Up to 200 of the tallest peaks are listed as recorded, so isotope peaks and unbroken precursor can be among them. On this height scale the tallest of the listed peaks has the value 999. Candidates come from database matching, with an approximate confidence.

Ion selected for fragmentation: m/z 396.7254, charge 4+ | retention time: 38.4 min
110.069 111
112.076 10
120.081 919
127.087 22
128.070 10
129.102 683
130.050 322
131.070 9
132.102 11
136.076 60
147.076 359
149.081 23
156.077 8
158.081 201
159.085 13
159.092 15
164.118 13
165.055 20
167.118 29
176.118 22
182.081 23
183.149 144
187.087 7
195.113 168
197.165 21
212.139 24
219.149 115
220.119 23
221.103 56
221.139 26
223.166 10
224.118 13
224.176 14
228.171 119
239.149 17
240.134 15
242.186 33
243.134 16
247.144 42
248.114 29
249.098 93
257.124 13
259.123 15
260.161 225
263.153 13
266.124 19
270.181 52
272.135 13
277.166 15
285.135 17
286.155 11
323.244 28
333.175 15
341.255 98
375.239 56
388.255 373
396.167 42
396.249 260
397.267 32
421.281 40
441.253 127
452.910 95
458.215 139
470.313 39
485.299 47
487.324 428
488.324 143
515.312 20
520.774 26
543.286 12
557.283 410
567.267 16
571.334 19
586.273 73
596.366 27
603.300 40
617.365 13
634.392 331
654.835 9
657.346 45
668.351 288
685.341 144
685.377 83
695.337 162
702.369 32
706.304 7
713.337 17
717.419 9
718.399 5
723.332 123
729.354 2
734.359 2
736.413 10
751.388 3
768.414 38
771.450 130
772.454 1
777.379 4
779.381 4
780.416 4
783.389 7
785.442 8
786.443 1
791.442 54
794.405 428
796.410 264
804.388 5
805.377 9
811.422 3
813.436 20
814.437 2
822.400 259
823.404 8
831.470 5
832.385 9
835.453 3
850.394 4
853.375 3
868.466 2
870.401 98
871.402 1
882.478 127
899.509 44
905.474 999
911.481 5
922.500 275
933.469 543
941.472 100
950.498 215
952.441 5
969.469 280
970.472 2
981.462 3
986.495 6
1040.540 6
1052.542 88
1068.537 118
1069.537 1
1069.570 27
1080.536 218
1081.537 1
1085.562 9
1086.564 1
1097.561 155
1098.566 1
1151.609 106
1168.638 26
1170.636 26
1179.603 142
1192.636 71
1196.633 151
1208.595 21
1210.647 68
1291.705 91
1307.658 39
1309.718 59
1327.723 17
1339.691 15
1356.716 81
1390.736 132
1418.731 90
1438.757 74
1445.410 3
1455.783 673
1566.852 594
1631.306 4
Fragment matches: 147.076 y1, 260.161 y2, 388.255 y3, 487.324 y4, 634.392 y5, 771.450 y6, 899.509 y7, 1170.636 y9, 1356.716 y10, 452.910 y10 3+, 1455.783 y11, 228.171 b2, 685.377 b5, 813.436 b6, 950.498 b7, 1097.561 b8, 1196.633 b9, 130.050 y1-NH3, 243.134 y2-NH3, 617.365 y5-NH3, 882.478 y7-NH3, 1339.691 y10-NH3, 1438.757 y11-NH3, 277.166 b4-NH3 2+, 668.351 b5-NH3, 796.410 b6-NH3, 933.469 b7-NH3, 1080.536 b8-NH3, 1179.603 b9-NH3, 785.442 a6, 922.500 a7, 1069.570 a8, 1168.638 a9, 219.149 int FV-CO, 242.186 int KI, 247.144 int FV, 266.124 int QH, 272.135 int RD, 285.135 int HF, 286.155 int VW, 341.255 int VKI, 375.239 int FVK, 458.215 int WRD, 488.324 int FVKI, 557.283 int VWRD, 586.273 int WRDQ, 110.069 H immonium, 120.081 F immonium, 159.092 W immonium, 772.454 y6 isotope, 786.443 a6 isotope, 814.437 b6 isotope, 1081.537 b8-NH3 isotope, 1098.566 b8 isotope
Candidate peptides:
1. KVWRDQHFVKIQ - 99%
Molecular formula: C74H114N22O17; Intensity explained: 53%; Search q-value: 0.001; Protein match: Transferrin receptor protein 1 (TFRC, P02786); Protein's organism: Homo sapiens; Precursor neutral mass: 1582.872 Da

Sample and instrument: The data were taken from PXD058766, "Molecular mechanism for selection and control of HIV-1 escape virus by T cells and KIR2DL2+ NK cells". Species in the dataset: Homo sapiens and Human immunodeficiency virus 1. Sample details: strain: CD4.221-C*12:02; material: B lymphoblastoid cells; treatment: HIV-1 NL4-3 PolV472A infection; genotype: virus Pol V472A mutant; time: 3 days post infection; extract: HLA class I peptides (W6/32 immunoprecipitation); fraction: even fraction pool. The spectra come from peptides that were not subjected to protease digestion. Spectrometer: Q Exactive HF.